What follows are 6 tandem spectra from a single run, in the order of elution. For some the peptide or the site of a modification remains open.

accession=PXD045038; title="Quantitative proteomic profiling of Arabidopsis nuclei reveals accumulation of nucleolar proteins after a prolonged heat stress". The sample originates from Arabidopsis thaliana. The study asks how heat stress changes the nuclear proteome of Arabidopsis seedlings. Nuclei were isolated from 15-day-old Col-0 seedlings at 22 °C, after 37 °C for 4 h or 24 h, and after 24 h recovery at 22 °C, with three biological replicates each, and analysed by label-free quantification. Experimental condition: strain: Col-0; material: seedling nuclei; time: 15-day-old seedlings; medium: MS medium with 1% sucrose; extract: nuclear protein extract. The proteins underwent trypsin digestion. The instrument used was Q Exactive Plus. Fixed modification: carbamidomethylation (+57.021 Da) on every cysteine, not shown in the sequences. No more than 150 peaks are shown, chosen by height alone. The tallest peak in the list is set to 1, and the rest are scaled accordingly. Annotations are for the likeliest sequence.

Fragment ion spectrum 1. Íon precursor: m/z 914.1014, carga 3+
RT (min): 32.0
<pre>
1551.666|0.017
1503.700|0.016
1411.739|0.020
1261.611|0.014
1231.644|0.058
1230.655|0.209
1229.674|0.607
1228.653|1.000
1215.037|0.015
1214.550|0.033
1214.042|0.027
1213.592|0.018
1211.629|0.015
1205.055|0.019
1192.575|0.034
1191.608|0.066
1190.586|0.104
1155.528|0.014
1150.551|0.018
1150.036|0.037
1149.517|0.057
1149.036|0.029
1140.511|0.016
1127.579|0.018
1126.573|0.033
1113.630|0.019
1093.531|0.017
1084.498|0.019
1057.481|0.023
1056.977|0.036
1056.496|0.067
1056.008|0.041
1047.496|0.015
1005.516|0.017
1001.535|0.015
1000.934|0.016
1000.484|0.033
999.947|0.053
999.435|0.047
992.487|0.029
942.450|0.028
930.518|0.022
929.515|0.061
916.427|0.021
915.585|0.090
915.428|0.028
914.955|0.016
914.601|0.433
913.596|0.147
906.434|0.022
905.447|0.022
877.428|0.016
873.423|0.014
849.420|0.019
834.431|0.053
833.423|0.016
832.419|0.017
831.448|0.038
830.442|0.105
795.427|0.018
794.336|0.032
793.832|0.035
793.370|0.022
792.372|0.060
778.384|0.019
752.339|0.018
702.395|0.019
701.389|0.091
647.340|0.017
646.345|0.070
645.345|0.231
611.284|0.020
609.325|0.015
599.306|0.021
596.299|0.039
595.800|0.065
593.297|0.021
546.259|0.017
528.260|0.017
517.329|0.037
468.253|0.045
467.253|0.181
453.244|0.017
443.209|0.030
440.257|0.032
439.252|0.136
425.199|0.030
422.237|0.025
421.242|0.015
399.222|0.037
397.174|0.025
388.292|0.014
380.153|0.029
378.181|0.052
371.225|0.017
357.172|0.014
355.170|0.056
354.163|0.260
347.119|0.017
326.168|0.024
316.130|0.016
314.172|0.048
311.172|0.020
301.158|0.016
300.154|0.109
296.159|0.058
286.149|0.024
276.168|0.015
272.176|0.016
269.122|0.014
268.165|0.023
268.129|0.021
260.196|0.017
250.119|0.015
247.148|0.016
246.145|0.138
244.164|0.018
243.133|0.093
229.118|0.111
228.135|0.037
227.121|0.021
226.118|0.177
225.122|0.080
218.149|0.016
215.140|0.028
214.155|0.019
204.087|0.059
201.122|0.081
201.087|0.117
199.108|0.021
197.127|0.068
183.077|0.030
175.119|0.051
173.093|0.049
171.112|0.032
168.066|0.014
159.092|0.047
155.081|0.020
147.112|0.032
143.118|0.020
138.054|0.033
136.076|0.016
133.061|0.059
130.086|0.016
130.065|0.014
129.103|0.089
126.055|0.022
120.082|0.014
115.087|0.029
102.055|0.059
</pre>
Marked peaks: 201.087 = b2, 129.103 = y1-H2O, 102.055 = a1, 296.159 = b3-H2O, 173.093 = a2, 314.172 = b3, 999.435 = y16²⁺, 159.092 = imm. W, 1056.008 = y17²⁺, 517.329 = y4, 147.112 = y1, 183.077 = b2-H2O, 425.199 = b4-H2O, 443.209 = b4, 1149.036 = y18²⁺, 611.284 = b5-H2O, 778.384 = y6-NH3, 795.427 = y6, 260.196 = y2, 136.076 = imm. Y, 130.086 = y1-NH3, 877.428 = y14²⁺, 1140.511 = y18-NH3²⁺, 1047.496 = y17-NH3²⁺, 388.292 = y3
Interpretation: EALEWLDENQNSEKEEYDEKLK at M+1
Conf.: 70%
Alternatives: EALEWLDEN[+0.9840]QNSEKEEYDEKLK, 10%; EALEWLDENQN[+0.9840]SEKEEYDEKLK, 5%

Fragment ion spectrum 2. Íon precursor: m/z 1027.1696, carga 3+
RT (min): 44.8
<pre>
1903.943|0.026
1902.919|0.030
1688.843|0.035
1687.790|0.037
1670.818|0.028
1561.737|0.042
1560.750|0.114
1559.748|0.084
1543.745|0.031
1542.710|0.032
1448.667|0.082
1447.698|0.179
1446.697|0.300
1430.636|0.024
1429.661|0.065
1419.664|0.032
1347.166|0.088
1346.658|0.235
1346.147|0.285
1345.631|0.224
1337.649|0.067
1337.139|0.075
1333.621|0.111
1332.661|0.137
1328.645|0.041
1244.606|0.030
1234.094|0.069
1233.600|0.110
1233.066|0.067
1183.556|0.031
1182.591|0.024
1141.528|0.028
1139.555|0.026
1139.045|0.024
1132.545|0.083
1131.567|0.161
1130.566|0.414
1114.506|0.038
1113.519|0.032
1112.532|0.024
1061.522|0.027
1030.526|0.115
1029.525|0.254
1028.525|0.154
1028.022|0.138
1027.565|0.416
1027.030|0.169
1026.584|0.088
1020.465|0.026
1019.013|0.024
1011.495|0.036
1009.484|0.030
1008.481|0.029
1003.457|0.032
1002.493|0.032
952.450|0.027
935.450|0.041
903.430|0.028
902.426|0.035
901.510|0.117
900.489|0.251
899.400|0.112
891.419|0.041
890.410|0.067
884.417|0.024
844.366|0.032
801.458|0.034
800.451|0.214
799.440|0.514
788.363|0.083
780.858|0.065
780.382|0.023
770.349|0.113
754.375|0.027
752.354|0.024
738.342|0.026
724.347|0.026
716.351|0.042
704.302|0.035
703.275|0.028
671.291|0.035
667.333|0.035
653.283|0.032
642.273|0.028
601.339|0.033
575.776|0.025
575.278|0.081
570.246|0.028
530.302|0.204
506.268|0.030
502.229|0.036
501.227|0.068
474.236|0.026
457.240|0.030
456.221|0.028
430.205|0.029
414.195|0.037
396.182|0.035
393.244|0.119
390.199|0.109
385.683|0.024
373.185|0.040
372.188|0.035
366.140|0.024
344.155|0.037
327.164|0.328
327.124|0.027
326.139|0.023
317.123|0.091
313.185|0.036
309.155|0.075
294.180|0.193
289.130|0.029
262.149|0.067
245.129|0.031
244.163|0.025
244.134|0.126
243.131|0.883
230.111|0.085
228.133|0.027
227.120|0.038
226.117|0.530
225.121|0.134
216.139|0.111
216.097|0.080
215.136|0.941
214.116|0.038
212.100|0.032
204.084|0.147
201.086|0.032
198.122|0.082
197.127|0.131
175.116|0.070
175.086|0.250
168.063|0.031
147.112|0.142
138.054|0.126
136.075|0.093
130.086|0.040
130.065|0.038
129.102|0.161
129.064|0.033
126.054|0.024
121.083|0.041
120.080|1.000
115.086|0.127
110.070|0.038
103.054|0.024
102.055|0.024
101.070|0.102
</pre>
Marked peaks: 120.080 = imm. F, 215.136 = a2, 243.131 = b2, 226.117 = int(PQ), 799.440 = y7, 1130.566 = y10, 327.164 = int(PQT), 1446.697 = y12, 1029.525 = y9, 900.489 = y8, 1345.631 = y24²⁺, 530.302 = y4, 294.180 = y2, 1447.698 = y12 13C, 129.102 = y1-H2O, 1131.567 = y10 13C, 147.112 = y1, 1332.661 = y11, 225.121 = b2-H2O, 197.127 = y3²⁺, 244.134 = b2 13C, 393.244 = y3, 1030.526 = y9 13C, 1560.750 = y13 13C, 216.139 = a2 13C, 390.199 = b3, 101.070 = imm. Q, 317.123 = int(NW[+15.9949]), 230.111 = int(QT), 1559.748 = y13, 198.122 = int(PQ-CO), 216.097 = int(NT), 1337.139 = y24-NH3²⁺, 309.155 = int(PQT-H2O), 501.227 = int(PQTSS), 1233.066 = y22²⁺, 890.410 = b8, 1337.649 = y24-NH3²⁺ 13C, 1429.661 = y12-NH3, 716.351 = b6, 891.419 = b8 13C, 121.083 = imm. F 13C, 130.086 = y1-NH3, 373.185 = int(FPQ), 110.070 = imm. H, 227.120 = int(PQ) 13C, 214.116 = int(VN), 344.155 = int(NTQ), 414.195 = int(PQTS), 502.229 = int(PQTSS) 13C, 372.188 = b3-H2O, 601.339 = y5, 212.100 = int(QT-H2O), 506.268 = y9-H2O²⁺, 1902.919 = y16, 430.205 = int(LNW[+15.9949]), 1670.818 = y14-NH3, 228.133 = int(LN), 1139.555 = y20²⁺ 13C, 1139.045 = y20²⁺, 102.055 = a1, 780.382 = y13²⁺
Interpretation: EIFPQTSSSTVNTQLNW[+15.9949]TETPTAHVFK
Conf.: 75%

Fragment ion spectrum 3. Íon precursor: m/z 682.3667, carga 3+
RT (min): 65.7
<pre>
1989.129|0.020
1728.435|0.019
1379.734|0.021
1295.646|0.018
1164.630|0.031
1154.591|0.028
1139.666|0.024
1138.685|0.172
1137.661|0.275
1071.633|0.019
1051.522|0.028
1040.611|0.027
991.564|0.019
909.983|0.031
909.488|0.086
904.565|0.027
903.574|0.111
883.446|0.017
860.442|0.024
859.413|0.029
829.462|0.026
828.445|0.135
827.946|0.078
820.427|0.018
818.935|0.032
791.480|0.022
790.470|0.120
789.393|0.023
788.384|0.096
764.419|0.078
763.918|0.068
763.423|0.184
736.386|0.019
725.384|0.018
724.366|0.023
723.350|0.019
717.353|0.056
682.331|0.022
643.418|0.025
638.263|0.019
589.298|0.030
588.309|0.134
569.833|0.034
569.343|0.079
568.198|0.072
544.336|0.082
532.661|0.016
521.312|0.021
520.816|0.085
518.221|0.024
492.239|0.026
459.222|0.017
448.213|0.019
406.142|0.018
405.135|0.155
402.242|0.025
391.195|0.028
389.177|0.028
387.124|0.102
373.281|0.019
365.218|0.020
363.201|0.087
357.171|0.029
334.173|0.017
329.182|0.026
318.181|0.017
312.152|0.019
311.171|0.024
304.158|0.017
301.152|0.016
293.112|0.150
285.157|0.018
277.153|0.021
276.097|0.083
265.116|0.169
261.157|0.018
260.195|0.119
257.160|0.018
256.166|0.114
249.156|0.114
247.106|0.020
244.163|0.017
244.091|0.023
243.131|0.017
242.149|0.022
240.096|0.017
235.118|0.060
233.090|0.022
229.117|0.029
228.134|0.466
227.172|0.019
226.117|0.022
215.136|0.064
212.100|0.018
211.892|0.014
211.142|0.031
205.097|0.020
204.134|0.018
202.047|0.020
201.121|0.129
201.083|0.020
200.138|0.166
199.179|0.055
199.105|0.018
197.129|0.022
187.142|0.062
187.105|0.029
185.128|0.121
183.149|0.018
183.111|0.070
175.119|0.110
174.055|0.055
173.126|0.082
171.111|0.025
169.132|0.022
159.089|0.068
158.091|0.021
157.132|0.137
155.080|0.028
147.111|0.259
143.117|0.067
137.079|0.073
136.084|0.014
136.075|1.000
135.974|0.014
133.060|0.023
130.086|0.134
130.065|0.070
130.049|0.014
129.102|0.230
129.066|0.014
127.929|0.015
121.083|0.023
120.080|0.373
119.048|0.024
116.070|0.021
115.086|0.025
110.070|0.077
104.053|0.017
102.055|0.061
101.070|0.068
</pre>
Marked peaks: 136.075 = imm. Y, 228.134 = b3, 120.080 = imm. F, 1137.661 = y10, 147.111 = y1, 129.102 = y1-H2O, 763.423 = y13²⁺, 265.116 = int(YE-CO), 200.138 = a3, 405.135 = int(EGW[+31.9898]), 293.112 = int(YE), 828.445 = y14²⁺ 13C, 130.086 = y1-NH3, 790.470 = y7, 260.195 = y2, 249.156 = int(LY-CO), 903.574 = y8, 387.124 = int(EGW[+31.9898]-H2O), 363.201 = a4, 909.488 = y15²⁺, 520.816 = y9²⁺, 276.097 = int(GW[+31.9898]), 544.336 = y5, 569.343 = y10²⁺, 764.419 = y13²⁺ 13C2, 827.946 = y14²⁺, 110.070 = imm. H, 137.079 = imm. Y 13C, 568.198 = int(YEGW[+31.9898]), 159.089 = imm. W, 763.918 = y13²⁺ 13C, 143.117 = int(GL-CO), 187.142 = y3²⁺, 102.055 = imm. E, 235.118 = int(PH), 199.179 = int(LL-CO), 818.935 = y14-H2O²⁺, 211.142 = int(LP), 909.983 = y15²⁺ 13C, 391.195 = b4, 389.177 = int(GW[+31.9898]L), 1040.611 = y9, 171.111 = int(GL), 643.418 = y6, 518.221 = int(EGW[+31.9898]L), 121.083 = imm. F 13C, 791.480 = y7 13C, 277.153 = int(LY), 373.281 = y3, 227.172 = int(LL), 183.149 = int(LP-CO), 261.157 = int(LF), 334.173 = int(GLY), 244.163 = y4²⁺
Interpretation: GGLYEGW[+31.9898]LPHLFVGNLLK
Conf.: 85%
Modified residues: dioxidation on W7
Elemental formula: C98H145N23O25
Error: +0.0 ppm

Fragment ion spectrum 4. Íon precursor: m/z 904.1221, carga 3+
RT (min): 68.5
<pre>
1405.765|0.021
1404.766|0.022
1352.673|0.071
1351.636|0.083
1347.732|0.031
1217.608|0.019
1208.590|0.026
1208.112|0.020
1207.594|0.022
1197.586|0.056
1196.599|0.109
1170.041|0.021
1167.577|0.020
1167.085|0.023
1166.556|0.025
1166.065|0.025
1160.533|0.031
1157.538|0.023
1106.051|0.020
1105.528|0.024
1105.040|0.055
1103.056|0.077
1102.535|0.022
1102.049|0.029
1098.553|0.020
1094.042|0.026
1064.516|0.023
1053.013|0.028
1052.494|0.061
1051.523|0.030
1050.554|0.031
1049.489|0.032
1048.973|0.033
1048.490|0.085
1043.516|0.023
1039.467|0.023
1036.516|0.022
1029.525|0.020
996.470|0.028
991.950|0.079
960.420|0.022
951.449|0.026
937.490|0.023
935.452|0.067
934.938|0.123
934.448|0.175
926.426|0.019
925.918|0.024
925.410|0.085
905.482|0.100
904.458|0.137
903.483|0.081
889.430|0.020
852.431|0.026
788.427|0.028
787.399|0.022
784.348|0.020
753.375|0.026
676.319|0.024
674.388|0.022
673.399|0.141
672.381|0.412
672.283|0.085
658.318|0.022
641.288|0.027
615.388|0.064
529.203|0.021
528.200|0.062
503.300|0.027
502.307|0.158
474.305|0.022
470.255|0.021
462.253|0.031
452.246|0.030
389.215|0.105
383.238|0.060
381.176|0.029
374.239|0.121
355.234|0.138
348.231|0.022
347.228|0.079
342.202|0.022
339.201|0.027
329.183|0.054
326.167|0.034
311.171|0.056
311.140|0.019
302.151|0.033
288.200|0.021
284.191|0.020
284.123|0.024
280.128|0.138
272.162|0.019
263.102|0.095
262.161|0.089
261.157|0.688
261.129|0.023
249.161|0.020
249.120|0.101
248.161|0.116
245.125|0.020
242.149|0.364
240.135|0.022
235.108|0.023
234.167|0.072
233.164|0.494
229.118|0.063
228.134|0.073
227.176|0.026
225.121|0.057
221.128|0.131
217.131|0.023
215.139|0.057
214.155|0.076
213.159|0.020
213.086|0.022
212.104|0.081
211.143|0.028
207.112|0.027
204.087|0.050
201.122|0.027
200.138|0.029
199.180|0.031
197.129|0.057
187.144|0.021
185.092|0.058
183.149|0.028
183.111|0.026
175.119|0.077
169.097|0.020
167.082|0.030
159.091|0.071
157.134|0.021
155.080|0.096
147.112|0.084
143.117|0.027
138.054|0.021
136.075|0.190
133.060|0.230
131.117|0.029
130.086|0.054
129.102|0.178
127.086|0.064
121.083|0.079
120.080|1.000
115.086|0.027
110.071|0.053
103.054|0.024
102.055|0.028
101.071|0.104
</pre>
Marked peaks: 120.080 = imm. F, 261.157 = b2, 233.164 = a2, 672.381 = y6, 242.149 = int(IQ), 129.102 = y1-H2O, 934.448 = y16²⁺, 502.307 = b4, 355.234 = int(IQI), 374.239 = b3, 248.161 = y2, 1196.599 = y10, 389.215 = int(FIQ), 101.071 = imm. Q, 263.102 = int(FD), 262.161 = b2 13C, 1048.490 = y18²⁺, 672.283 = int(P[+15.9949]ADEDK), 925.410 = y16-H2O²⁺, 147.112 = y1, 347.228 = y3, 121.083 = imm. F 13C, 991.950 = y17²⁺, 214.155 = int(IQ-CO), 234.167 = a2 13C, 615.388 = b5, 229.118 = int(ID), 185.092 = int(P[+15.9949]A), 1105.040 = y19²⁺, 130.086 = y1-NH3, 199.180 = int(II-CO), 462.253 = y4, 1160.533 = y20-NH3²⁺, 102.055 = imm. E, 211.143 = int(PL), 183.149 = int(PL-CO), 201.122 = int(VT), 227.176 = int(II), 183.111 = int(VT-H2O), 925.918 = y16-H2O²⁺ 13C, 1039.467 = y18-H2O²⁺, 235.108 = int(FD-CO), 213.086 = int(DP), 474.305 = a4, 348.231 = y3 13C, 342.202 = int(IID), 926.426 = y16-H2O²⁺ 13C2
Interpretation: LFIQIIDP[+15.9949]ADEDKFDFDPLDVTK
Conf.: 70%

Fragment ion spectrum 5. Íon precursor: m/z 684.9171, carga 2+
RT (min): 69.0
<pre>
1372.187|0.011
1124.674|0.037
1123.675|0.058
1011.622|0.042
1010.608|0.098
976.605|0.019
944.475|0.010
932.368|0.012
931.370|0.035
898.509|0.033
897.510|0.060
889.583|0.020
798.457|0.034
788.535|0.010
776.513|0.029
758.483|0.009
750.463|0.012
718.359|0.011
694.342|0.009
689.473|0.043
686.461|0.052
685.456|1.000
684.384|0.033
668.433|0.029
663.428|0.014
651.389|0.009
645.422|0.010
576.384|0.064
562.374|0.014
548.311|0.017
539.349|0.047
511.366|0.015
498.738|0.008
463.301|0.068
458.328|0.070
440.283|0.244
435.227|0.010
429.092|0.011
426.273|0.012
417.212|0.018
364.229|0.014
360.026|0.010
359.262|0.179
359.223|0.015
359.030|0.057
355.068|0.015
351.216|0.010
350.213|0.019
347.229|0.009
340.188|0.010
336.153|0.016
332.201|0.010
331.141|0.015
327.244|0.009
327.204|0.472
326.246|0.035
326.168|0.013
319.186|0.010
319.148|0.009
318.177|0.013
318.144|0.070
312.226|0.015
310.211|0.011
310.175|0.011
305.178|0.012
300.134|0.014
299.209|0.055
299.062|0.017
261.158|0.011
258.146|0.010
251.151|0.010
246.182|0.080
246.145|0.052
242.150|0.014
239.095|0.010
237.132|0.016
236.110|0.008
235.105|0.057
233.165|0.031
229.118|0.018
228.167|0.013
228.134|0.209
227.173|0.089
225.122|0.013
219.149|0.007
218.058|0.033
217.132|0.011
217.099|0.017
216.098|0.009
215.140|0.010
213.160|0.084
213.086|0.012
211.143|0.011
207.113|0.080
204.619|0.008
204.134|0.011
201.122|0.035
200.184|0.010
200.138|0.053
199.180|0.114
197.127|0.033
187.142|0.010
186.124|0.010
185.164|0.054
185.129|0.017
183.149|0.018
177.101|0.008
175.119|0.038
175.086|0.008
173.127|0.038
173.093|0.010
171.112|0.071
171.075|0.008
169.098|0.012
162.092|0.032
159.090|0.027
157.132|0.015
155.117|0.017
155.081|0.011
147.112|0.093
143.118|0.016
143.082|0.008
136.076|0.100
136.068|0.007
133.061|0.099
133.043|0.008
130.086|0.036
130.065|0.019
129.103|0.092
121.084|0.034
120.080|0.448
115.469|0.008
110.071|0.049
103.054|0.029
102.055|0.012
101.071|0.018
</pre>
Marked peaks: 120.080 = imm. F, 228.134 = y3-H2O, 133.061 = y2, 1010.608 = b9, 207.113 = a2, 318.144 = b3-H2O, 463.301 = int(VIIH), 897.510 = b8, 1123.675 = b10, 235.105 = b2, 246.145 = y3, 110.071 = imm. H, 1124.674 = b10 13C, 326.246 = int(VII), 798.457 = b7, 121.084 = imm. F 13C, 898.509 = b8 13C, 417.212 = b4-H2O, 548.311 = b5, 217.099 = b2-H2O, 336.153 = b3, 359.223 = y4, 435.227 = b4, 319.148 = b3-H2O 13C, 236.110 = b2 13C
Interpretation: FSTVIIHVLLLGG
Conf.: 99%
Modified residues: none
Elemental formula: C66H109N15O16
Error: +1.4 ppm
Protein: Protein STABILIZED1 (STA1, Q9ZT71)
Location: 73-85
Organism: Arabidopsis thaliana

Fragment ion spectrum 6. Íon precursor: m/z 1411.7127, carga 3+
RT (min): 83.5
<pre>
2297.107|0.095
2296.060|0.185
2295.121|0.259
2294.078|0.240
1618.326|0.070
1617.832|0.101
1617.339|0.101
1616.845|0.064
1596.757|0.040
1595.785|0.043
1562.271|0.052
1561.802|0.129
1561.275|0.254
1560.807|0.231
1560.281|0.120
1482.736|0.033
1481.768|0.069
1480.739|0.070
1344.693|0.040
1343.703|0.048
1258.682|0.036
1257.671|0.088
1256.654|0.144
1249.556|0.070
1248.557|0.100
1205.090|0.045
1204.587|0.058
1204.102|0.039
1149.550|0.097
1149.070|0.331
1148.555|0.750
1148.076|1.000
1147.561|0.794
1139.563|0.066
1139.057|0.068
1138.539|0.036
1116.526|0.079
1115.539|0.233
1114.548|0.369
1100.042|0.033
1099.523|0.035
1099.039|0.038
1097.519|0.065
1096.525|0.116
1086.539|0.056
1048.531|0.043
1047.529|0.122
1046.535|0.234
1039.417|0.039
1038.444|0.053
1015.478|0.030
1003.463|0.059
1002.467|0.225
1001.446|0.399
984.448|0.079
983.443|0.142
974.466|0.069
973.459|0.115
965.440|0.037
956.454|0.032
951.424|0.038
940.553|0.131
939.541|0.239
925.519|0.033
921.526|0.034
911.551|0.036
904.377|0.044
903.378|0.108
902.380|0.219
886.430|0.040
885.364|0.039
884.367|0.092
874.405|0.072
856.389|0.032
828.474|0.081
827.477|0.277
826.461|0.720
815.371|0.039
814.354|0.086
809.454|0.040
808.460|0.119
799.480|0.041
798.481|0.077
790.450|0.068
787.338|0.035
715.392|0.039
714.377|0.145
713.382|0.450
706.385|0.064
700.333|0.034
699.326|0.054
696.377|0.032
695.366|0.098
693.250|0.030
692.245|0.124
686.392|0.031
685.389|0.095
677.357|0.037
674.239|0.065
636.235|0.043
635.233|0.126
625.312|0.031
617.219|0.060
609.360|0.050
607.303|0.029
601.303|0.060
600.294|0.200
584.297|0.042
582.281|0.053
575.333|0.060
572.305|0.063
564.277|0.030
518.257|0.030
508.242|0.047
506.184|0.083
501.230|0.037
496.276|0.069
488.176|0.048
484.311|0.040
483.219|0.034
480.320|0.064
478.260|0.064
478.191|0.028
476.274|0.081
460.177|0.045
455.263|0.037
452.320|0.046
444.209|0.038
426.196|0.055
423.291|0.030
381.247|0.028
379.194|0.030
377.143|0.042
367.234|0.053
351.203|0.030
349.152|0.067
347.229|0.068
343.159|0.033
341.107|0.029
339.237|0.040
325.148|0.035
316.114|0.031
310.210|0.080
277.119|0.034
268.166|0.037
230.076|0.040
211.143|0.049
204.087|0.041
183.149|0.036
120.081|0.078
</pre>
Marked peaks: 1147.561 = y20²⁺, 1001.446 = b10, 1114.548 = b11, 2294.078 = y20, 1046.535 = y9, 902.380 = b9, 1256.654 = y11, 983.443 = b10-H2O, 635.233 = b6, 692.245 = b7, 1560.281 = y29²⁺, 1096.525 = b11-H2O, 973.459 = a10, 903.378 = b9 13C, 1617.832 = y30²⁺ 13C2, 1617.339 = y30²⁺ 13C, 884.367 = b9-H2O, 506.184 = b5, 476.274 = y4, 310.210 = int(PLV), 984.448 = b10-H2O 13C, 120.081 = imm. F, 1480.739 = y13, 1618.326 = y30²⁺ 13C3, 974.466 = a10 13C, 1139.057 = y20-NH3²⁺, 347.229 = y3, 349.152 = a4, 1139.563 = y20-NH3²⁺ 13C, 674.239 = b7-H2O, 1097.519 = b11-H2O 13C, 706.385 = y6, 1616.845 = y30²⁺, 575.333 = y5, 617.219 = b6-H2O, 1086.539 = a11, 367.234 = int(GPLV), 211.143 = int(PL), 488.176 = b5-H2O, 1343.703 = y12, 904.377 = b9 13C2, 636.235 = b6 13C, 1595.785 = y14, 377.143 = b4, 1596.757 = b17-H2O, 230.076 = b3, 885.364 = b9-H2O 13C, 1204.102 = y21²⁺, 1099.039 = y19²⁺, 444.209 = int(PGSTT), 268.166 = int(GPL), 455.263 = int(IPPF), 501.230 = int(PGSTTG), 183.149 = int(PL-CO), 1138.539 = y20-H2O²⁺, 277.119 = int(FE), 343.159 = int(PGST), 316.114 = int(EEG), 693.250 = b7 13C, 478.191 = a5
Interpretation: N[+0.9840]GGFEEGPLVLPGSTTGVLIPPFIEDDHSPLPGWMVESLK
Conf.: 98%
Modified residues: deamidation on N1
Elemental formula: C194H294N44O60S
Error: +3.2 ppm